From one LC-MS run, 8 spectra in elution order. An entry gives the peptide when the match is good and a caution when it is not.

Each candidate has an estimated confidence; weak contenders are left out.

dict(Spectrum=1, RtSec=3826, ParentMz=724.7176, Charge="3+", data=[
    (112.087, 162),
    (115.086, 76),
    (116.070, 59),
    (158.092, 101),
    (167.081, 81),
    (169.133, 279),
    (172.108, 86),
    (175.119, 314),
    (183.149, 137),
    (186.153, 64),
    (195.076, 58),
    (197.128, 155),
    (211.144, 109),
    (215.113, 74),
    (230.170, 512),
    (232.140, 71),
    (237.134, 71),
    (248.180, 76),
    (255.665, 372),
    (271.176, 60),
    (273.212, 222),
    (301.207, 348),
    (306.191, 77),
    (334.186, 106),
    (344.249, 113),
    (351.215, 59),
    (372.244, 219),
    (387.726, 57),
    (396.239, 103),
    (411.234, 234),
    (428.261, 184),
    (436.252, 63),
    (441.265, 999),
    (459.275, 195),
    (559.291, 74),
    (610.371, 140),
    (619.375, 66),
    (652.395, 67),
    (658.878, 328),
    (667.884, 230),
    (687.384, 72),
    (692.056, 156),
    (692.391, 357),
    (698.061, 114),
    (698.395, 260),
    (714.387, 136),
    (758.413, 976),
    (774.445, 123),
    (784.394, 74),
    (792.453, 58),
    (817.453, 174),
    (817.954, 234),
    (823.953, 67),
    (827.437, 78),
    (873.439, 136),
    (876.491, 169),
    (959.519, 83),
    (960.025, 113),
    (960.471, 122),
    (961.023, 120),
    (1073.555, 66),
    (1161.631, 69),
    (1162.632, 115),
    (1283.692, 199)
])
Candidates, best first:
1. [+229.1629]-AASPPRPLLS[+79.9663]N[+0.9840]ASATPVGR | 90%
Peaks accounted for: 175.119 [y1 +R], 232.140 [y2 +G], 428.261 [y4 +PV], 758.413 [y8], 873.439 [y9 +N[+0.9840]], 301.207 [b1 +[+229.1629]-A], 372.244 [b2 +A], 459.275 [b3 +S], 158.092 [y1-NH3], 215.113 [y2-NH3], 411.234 [y4-NH3], 441.265 [b3-H2O], 792.453 [b6-NH3], 396.239 [b6-H2O++], 658.878 [b11-H3PO4++], 823.953 [b15-H3PO4++], 273.212 [a1], 344.249 [a2], 692.056 [precursor-H3PO4+++], 169.133 [internal PV-CO], 183.149 [internal PL-CO], 197.128 [internal PV], 211.144 [internal PL], 351.215 [internal PPR], 112.087 [imm R-NH3], 230.170 [whole tag], 692.391 [precursor-H3PO4+++ M+1]

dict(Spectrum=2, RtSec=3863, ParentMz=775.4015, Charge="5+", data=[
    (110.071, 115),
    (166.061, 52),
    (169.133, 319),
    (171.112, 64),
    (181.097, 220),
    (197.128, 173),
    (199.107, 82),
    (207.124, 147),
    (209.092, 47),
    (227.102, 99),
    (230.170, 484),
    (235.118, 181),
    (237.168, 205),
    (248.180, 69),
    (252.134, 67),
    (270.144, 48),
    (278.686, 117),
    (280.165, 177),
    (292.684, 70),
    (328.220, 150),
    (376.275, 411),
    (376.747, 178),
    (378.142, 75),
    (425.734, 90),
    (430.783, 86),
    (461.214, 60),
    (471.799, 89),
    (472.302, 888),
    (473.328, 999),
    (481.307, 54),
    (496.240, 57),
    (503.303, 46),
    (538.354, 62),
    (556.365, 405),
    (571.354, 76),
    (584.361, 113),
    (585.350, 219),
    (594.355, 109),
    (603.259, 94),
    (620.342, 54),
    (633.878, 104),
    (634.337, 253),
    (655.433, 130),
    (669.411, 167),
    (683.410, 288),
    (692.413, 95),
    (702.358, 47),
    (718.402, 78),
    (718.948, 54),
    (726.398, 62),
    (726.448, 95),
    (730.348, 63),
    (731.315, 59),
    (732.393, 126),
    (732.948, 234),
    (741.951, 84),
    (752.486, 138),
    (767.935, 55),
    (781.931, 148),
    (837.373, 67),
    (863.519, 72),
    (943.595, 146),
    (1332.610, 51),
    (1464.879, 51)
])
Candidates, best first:
1. [+229.1629]-SSVK[+229.1629]T[+79.9663]PEPVVPTAPEPHPTTSTDQPVT[+79.9663]PK[+229.1629] picked at isotope +1 | 90%
Peaks accounted for: 376.275 [y1 +K[+229.1629]], 473.328 [y2 +P], 237.168 [y2++], 425.734 [y5++ +PVT[+79.9663]], 503.303 [b3 +[+229.1629]-SSV], 430.783 [b4++ +K[+229.1629]], 634.337 [b7++ +T[+79.9663]PE], 732.393 [b9++ +PV], 781.931 [b10++ +V], 556.365 [y3-H3PO4], 278.686 [y3-H3PO4++], 655.433 [y4-H3PO4], 328.220 [y4-H3PO4++], 752.486 [y5-H3PO4], 376.747 [y5-H3PO4++], 943.595 [b5-H3PO4], 472.302 [b5-H3PO4++], 585.350 [b7-H3PO4++], 633.878 [b8-H3PO4++], 683.410 [b9-H3PO4++], 1464.879 [b10-H3PO4], 732.948 [b10-H3PO4++], 169.133 [internal PV-CO], 171.112 [internal PT-CO], 181.097 [internal PT-H2O], 197.128 [internal PV], 199.107 [internal PT], 207.124 [internal PH-CO], 209.092 [internal PE-H2O], 227.102 [internal PE], 235.118 [internal PH], 252.134 [internal PTA-H2O], 270.144 [internal PTA], 378.142 [internal PVT[+79.9663]], 461.214 [internal PEPH], 496.240 [internal PTAPE], 603.259 [internal PTTSTD], 110.071 [imm H], 230.170 [whole tag]

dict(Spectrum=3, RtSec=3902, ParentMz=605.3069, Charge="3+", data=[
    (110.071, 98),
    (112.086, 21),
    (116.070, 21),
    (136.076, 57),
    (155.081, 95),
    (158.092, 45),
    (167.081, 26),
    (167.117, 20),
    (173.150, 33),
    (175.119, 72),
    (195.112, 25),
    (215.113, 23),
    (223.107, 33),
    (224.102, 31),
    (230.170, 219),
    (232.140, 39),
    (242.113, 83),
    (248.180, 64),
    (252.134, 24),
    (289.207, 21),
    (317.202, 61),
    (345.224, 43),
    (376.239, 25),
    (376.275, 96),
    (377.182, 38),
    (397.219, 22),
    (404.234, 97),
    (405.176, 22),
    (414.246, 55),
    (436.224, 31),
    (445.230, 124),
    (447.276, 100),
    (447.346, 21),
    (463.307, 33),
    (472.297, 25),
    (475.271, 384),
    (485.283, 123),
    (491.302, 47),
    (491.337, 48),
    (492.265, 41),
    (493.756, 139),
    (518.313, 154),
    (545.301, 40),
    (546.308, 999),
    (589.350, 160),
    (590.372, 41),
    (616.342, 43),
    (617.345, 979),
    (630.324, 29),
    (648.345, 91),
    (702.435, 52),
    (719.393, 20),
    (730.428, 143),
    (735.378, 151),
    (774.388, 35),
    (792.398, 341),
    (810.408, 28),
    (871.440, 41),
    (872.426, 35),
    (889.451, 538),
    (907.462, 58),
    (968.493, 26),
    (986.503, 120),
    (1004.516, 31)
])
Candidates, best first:
1. [+229.1629]-SSAAALPPGSYAS[+79.9663]LGR | 85%
2. none of these | 15%
Peaks accounted for: 175.119 [y1 +R], 232.140 [y2 +G], 345.224 [y3 +L], 317.202 [b1 +[+229.1629]-S], 404.234 [b2 +S], 475.271 [b3 +A], 546.308 [b4 +A], 617.345 [b5 +A], 730.428 [b6 +L], 158.092 [y1-NH3], 215.113 [y2-NH3], 414.246 [y4-H3PO4], 485.283 [y5-H3PO4], 648.345 [y6-H3PO4], 735.378 [y7-H3PO4], 792.398 [y8-H3PO4], 889.451 [y9-H3PO4], 445.230 [y9-H3PO4++], 986.503 [y10-H3PO4], 493.756 [y10-H3PO4++], 289.207 [a1], 376.239 [a2], 447.276 [a3], 518.313 [a4], 589.350 [a5], 702.435 [a6], 155.081 [internal PG], 167.117 [internal PP-CO], 195.112 [internal PP], 224.102 [internal PGS-H2O], 242.113 [internal PGS], 252.134 [internal PPG], 405.176 [internal PGSY], 112.086 [imm R-NH3], 136.076 [imm Y], 230.170 [whole tag]

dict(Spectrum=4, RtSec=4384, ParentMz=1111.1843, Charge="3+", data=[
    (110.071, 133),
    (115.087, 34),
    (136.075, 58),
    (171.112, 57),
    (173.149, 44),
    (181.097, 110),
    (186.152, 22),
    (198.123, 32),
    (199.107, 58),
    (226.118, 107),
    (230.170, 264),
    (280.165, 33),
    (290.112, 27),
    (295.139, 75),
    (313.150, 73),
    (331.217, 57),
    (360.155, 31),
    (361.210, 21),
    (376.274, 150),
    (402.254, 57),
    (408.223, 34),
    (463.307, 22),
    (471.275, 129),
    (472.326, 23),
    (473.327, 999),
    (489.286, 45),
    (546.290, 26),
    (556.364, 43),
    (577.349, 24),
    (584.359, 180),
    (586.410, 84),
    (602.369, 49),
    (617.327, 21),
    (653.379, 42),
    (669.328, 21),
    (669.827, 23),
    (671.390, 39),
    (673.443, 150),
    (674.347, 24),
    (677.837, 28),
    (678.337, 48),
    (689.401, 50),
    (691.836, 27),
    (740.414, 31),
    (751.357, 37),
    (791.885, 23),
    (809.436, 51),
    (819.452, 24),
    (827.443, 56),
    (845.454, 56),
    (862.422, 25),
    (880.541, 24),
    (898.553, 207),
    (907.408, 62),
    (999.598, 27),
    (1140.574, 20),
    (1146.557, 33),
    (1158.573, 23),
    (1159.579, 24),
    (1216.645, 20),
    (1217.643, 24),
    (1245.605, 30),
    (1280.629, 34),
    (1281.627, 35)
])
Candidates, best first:
1. [+229.1629]-MGQAGSTIS[+79.9663]NSHAQPFDFPDDNQNSK[+229.1629] | 50%
2. [+229.1629]-MGQAGSTISNS[+79.9663]HAQPFDFPDDNQNSK[+229.1629] | 25%
3. [+229.1629]-MGQAGS[+79.9663]TISNSHAQPFDFPDDNQNSK[+229.1629] | 10%
4. [+229.1629]-MGQAGST[+79.9663]ISNSHAQPFDFPDDNQNSK[+229.1629] | 5%
Peaks accounted for (top candidate): 376.274 [y1 +K[+229.1629]], 463.307 [y2 +S], 577.349 [y3 +N], 819.452 [y5 +NQ], 1146.557 [y8 +PDD], 361.210 [b1 +[+229.1629]-M], 546.290 [b3 +GQ], 617.327 [b4 +A], 674.347 [b5 +G], 862.422 [b7 +ST], 1158.573 [b10-H3PO4], 1245.605 [b11-H3PO4], 691.836 [b12-H3PO4++], 110.071 [imm H], 230.170 [whole tag], 1159.579 [b10-H3PO4 M+1]

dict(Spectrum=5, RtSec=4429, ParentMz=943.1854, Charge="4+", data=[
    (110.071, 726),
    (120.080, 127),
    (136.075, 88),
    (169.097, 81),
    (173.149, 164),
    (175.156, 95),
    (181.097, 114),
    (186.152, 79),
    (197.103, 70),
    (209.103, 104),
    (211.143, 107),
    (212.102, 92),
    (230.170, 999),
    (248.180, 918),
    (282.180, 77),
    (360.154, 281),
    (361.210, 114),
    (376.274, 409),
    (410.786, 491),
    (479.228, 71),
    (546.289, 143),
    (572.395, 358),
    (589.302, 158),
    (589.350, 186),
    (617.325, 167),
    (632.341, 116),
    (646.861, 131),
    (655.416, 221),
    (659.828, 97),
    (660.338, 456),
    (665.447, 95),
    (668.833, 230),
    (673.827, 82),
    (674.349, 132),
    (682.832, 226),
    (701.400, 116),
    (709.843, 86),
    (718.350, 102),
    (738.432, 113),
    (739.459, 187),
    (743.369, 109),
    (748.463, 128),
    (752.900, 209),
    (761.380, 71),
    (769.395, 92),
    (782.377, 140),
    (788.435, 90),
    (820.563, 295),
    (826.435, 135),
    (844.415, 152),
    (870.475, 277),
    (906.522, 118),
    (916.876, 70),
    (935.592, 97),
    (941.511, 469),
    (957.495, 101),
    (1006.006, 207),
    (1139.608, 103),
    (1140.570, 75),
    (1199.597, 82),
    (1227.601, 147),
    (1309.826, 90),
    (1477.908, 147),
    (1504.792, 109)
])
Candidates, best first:
1. [+229.1629]-MGQAGSTIS[+79.9663]NS[+79.9663]HAQPFDFPDDNQN[+0.9840]SK[+229.1629]K[+229.1629] | 90%
Peaks accounted for: 376.274 [y1 +K[+229.1629]], 820.563 [y3 +SK[+229.1629]], 410.786 [y3++], 935.592 [y4 +N[+0.9840]], 589.350 [y6++ +NQ], 646.861 [y7++ +D], 1504.792 [y9 +PD], 752.900 [y9++], 826.435 [y10++ +F], 1006.006 [y13++ +PFD], 361.210 [b1 +[+229.1629]-M], 546.289 [b3 +GQ], 617.325 [b4 +A], 674.349 [b5 +G], 761.380 [b6 +S], 743.369 [b6-H2O], 844.415 [b7-H2O], 360.154 [internal PFD], 110.071 [imm H], 120.080 [imm F], 230.170 [whole tag]

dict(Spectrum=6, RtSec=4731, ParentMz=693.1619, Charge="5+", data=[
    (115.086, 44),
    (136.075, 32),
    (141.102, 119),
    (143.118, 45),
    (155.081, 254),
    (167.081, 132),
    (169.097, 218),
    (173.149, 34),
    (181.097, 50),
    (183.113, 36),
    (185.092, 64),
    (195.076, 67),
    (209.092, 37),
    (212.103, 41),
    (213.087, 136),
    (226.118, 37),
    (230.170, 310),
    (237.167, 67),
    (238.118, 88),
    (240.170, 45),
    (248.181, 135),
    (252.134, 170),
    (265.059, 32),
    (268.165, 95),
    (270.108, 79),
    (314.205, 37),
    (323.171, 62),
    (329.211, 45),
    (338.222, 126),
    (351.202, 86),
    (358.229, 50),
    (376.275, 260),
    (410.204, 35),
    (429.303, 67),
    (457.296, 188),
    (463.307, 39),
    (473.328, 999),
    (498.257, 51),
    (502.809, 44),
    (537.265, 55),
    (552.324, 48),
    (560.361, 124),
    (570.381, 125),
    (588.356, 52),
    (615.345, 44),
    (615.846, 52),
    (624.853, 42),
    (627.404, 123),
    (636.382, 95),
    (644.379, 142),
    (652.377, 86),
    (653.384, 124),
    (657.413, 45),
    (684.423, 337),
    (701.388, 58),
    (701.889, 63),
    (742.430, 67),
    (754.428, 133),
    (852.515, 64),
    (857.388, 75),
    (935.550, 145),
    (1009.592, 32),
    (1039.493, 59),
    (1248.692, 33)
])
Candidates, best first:
1. [+229.1629]-AGVLGGPAT[+79.9663]PASGPGPASAEPAVTEPGLGPDPK[+229.1629] picked at isotope +1 | 85%
2. none of these | 15%
Peaks accounted for: 376.275 [y1 +K[+229.1629]], 473.328 [y2 +P], 237.167 [y2++], 588.356 [y3 +D], 742.430 [y5 +GP], 1009.592 [y8 +PGL], 358.229 [b2 +[+229.1629]-AG], 457.296 [b3 +V], 570.381 [b4 +L], 627.404 [b5 +G], 684.423 [b6 +G], 852.515 [b8 +PA], 935.550 [b9-H3PO4], 429.303 [a3], 212.103 [internal GGP], 226.118 [internal GPA], 252.134 [internal PGP], 268.165 [internal PAV], 270.108 [internal GPD], 323.171 [internal PGPA], 410.204 [internal PASGP], 498.257 [internal PAVTE], 537.265 [internal PGLGPD], 230.170 [whole tag]

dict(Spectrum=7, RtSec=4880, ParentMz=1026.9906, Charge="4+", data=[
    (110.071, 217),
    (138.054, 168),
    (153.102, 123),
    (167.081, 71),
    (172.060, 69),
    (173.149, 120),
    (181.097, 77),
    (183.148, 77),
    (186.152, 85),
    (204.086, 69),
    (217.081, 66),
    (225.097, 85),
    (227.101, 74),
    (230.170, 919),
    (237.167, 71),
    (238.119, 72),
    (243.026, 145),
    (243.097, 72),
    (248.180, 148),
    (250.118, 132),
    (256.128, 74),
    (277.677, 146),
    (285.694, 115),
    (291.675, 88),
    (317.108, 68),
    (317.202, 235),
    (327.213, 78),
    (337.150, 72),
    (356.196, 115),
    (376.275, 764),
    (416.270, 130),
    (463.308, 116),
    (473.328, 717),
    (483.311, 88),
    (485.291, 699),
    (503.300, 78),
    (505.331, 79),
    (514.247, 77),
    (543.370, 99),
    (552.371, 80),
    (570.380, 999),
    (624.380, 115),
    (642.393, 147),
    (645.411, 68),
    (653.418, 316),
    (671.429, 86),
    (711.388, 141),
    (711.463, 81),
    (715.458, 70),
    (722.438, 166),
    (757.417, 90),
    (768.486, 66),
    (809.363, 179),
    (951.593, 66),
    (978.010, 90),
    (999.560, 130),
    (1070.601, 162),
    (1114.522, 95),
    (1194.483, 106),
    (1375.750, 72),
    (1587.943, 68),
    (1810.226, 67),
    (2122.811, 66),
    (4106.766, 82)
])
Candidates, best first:
1. [+229.1629]-SVS[+79.9663]PESNDSISEELNHFK[+229.1629]PIVC[+57.0215]S[+79.9663]PC[+57.0215]TPPK[+229.1629] picked at isotope +2 | 45%
2. [+229.1629]-SVS[+79.9663]PESNDSISEELNHFK[+229.1629]PIVC[+57.0215]SPC[+57.0215]T[+79.9663]PPK[+229.1629] picked at isotope +2 | 25%
3. [+229.1629]-SVS[+79.9663]PESNDSIS[+79.9663]EELNHFK[+229.1629]PIVC[+57.0215]SPC[+57.0215]TPPK[+229.1629] picked at isotope +2 | 15%
4. none of these | 15%
Peaks accounted for (top candidate): 376.275 [y1 +K[+229.1629]], 473.328 [y2 +P], 237.167 [y2++], 570.380 [y3 +P], 285.694 [y3++], 671.429 [y4 +T], 317.202 [b1 +[+229.1629]-S], 416.270 [b2 +V], 809.363 [b5 +S[+79.9663]PE], 552.371 [y3-H2O], 653.418 [y4-H2O], 327.213 [y4-H2O++], 485.291 [b3-H3PO4], 711.388 [b5-H3PO4], 1114.522 [b9-H3PO4], 1194.483 [b9-H2O], 217.081 [internal ES], 227.101 [internal PE], 317.108 [internal SND], 505.331 [internal FK[+229.1629]], 642.393 [internal HFK[+229.1629]], 110.071 [imm H], 230.170 [whole tag]

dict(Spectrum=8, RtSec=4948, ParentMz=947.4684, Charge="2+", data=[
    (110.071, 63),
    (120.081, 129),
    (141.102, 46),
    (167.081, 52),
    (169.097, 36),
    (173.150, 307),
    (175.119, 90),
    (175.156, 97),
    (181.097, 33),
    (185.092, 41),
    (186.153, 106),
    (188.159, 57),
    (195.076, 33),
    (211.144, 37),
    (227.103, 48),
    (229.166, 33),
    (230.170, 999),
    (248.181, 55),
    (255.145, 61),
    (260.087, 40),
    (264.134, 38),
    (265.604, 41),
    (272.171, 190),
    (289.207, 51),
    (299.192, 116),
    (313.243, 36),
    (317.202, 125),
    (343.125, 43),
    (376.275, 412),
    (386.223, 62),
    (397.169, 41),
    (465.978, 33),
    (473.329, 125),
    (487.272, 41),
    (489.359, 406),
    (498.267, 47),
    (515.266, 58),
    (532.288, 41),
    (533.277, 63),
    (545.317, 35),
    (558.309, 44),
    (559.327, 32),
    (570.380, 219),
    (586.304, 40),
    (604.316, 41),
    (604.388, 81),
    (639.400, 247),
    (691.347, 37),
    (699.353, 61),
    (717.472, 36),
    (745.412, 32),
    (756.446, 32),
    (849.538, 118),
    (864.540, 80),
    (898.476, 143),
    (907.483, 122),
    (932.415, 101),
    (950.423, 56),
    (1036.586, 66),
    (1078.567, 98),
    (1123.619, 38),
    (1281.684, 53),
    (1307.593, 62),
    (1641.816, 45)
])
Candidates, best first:
1. [+229.1629]-SSEAS[+79.9663]SGDFLDLK[+229.1629] | 50%
2. [+229.1629]-SSEASS[+79.9663]GDFLDLK[+229.1629] | 35%
3. [+229.1629]-S[+79.9663]SEASSGDFLDLK[+229.1629] | 5%
Peaks accounted for (top candidate): 376.275 [y1 +K[+229.1629]], 489.359 [y2 +L], 604.388 [y3 +D], 717.472 [y4 +L], 864.540 [y5 +F], 1036.586 [y7 +GD], 1123.619 [y8 +S], 317.202 [b1 +[+229.1629]-S], 533.277 [b3 +SE], 604.316 [b4 +A], 386.223 [b2-H2O], 515.266 [b3-H2O], 586.304 [b4-H2O], 932.415 [b8-H3PO4], 1307.593 [b11-H3PO4], 289.207 [a1], 898.476 [precursor-H3PO4++], 260.087 [internal SGD], 120.081 [imm F], 230.170 [whole tag]

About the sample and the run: organism=Homo sapiens. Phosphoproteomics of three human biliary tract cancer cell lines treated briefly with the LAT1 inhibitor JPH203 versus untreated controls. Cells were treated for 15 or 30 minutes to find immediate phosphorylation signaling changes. Digestion: trypsin. Spectra from Q Exactive.